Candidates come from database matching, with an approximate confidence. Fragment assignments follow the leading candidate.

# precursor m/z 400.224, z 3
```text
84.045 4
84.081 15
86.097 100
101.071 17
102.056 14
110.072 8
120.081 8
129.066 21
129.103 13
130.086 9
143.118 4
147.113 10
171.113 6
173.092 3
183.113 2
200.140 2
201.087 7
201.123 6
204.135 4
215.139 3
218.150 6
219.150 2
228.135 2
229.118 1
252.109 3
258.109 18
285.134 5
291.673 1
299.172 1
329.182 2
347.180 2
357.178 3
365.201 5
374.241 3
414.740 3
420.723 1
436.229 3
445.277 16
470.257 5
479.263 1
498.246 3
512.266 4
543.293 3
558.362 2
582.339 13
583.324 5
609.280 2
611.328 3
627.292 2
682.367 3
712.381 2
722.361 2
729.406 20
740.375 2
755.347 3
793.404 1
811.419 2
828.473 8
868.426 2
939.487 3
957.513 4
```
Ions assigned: 147.113 -> y1; 218.150 -> y2; 445.277 -> y4; 582.339 -> y5; 291.673 -> y5 2+; 729.406 -> y6; 365.201 -> y6 2+; 828.473 -> y7; 414.740 -> y7 2+; 957.513 -> y8; 479.263 -> y8 2+; 543.293 -> y10 2+; 171.113 -> b2; 470.257 -> b5; 868.426 -> b8; 129.103 -> y1-H2O; 130.086 -> y1-NH3; 200.140 -> y2-H2O; 201.123 -> y2-NH3; 712.381 -> y6-NH3; 143.118 -> a2; 101.071 -> int(GA-CO); 129.066 -> int(GA); 173.092 -> int(AE-CO); 201.087 -> int(AE); 228.135 -> int(NL); 229.118 -> int(EV); 252.109 -> int(HN); 258.109 -> int(GAE); 285.134 -> int(FH); 299.172 -> int(NLA); 357.178 -> int(GAEV); 436.229 -> int(HNLA); 498.246 -> int(VFHN); 512.266 -> int(FHNL); 84.045 -> imm. E-H2O; 84.081 -> imm. K-NH3; 86.097 -> imm. L/I; 102.056 -> imm. E; 110.072 -> imm. H; 120.081 -> imm. F
Sequence: IGAEVFHNLAK
Conf.: confident
Modifications: none
Monoisotopic mass: 1197.6506 Da
Bond coverage: 10 of 10

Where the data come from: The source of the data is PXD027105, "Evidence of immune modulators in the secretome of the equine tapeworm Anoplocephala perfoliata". The sample: organism: Anoplocephala perfoliata; material: excretory-secretory products (culture supernatant of adult worms); medium: supplemented DMEM; time: 5 h in vitro maintenance. Proteolysis was carried out with trypsin. For these measurements the instrument was Q Exactive HF.